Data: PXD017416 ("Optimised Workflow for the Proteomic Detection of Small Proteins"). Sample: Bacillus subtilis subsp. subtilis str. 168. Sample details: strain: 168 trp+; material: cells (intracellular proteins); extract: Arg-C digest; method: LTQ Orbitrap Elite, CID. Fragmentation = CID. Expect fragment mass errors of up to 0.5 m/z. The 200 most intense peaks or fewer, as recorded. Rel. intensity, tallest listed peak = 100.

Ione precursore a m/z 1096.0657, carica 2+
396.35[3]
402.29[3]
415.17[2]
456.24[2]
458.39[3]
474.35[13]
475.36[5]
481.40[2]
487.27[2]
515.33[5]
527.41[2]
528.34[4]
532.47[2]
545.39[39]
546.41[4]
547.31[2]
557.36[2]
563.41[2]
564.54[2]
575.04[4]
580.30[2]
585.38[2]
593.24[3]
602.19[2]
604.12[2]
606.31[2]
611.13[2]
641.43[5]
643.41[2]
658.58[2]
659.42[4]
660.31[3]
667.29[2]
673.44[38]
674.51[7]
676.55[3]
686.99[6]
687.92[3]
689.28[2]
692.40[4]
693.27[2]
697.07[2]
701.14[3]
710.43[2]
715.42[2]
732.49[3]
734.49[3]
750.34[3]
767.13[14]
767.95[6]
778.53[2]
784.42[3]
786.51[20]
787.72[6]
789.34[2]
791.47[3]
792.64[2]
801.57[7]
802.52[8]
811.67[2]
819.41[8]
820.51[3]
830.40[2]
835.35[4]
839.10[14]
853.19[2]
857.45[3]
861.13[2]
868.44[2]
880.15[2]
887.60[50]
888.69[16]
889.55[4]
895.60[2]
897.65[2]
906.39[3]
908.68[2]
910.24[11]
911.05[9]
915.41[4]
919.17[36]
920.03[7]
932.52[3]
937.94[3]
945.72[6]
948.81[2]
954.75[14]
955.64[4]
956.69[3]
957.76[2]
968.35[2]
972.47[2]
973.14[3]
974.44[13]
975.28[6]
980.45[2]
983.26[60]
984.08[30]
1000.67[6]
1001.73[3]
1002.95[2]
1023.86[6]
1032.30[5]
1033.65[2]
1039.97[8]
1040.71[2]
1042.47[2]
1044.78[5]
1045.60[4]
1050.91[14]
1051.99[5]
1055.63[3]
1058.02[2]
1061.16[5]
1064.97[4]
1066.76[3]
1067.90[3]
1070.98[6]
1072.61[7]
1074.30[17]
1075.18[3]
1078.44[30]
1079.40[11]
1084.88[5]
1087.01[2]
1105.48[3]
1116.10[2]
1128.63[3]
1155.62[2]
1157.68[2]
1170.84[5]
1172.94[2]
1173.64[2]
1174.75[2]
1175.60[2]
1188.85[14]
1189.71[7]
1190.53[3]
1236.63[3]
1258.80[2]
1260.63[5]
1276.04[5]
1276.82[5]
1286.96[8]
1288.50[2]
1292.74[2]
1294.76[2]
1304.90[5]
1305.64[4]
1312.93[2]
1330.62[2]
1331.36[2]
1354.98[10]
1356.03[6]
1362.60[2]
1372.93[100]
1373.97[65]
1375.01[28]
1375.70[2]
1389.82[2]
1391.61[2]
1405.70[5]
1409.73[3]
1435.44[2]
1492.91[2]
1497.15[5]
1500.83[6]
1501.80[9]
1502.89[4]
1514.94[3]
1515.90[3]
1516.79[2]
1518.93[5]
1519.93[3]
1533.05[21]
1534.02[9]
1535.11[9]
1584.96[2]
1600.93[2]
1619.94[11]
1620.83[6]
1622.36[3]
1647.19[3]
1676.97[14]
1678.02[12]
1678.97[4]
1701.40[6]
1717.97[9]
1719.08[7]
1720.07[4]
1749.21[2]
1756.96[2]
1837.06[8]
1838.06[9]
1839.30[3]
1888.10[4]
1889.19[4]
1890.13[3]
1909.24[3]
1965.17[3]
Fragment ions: y4 at 474.35 | y5 +A at 545.39 | y6 +K at 673.44 | y7 +L at 786.51 | y8 +T at 887.60 | y9 +I at 1000.67 | y11 +ST at 1188.85 | y13 +PS at 1372.93 | y14 +C(cam) at 1533.05 | y14 2+ at 767.13 | y15 +S at 1619.94 | y16 +G at 1676.97 | y16 2+ at 839.10 | y17 +C(cam) at 1837.06 | y17 2+ at 919.17 | y18 2+ +A at 954.75 | y19 2+ +G at 983.26 | y20 2+ +L at 1039.97 | b5 at 515.33 | b7 +GS at 659.42 | b8 +C(cam) at 819.41 | b14 at 1405.70 | b17 +LKA at 1717.97 | b19 +GI at 1888.10 | y5-H2O at 527.41 | y5-NH3 at 528.34 | y11-H2O at 1170.84 | y14-H2O at 1514.94 | y17-H2O 2+ at 910.24 | b7-H2O at 641.43 | b11-H2O at 1072.61 | b15-H2O at 1500.83 | b15-NH3 at 1501.80 | b18-H2O at 1756.96 | a8 at 791.47 | y4 iso1 at 475.36 | y5 iso1 at 546.41 | y6 iso1 at 674.51 | b8 iso1 at 820.51 | y8 iso1 at 888.69 | y9 iso1 at 1001.73 | y11 iso1 at 1189.71 | y13 iso1 at 1373.97 | b15-NH3 iso1 at 1502.89 | y14 iso1 at 1534.02 | y15 iso1 at 1620.83 | y16 iso1 at 1678.02 | b17 iso1 at 1719.08 | y17 iso1 at 1838.06 | b19 iso1 at 1889.19
Putative IDs: {"LLGAC(cam)GSC(cam)PSSTITLKAGIER": "99%"}
Modified residues: carbamidomethylation on C5 and carbamidomethylation on C8
Formula: C91H159N27O31S2
Monoisotopic mass: 2190.1137 Da
Precursor mass error: +1.4 ppm
Intensity explained: 55%
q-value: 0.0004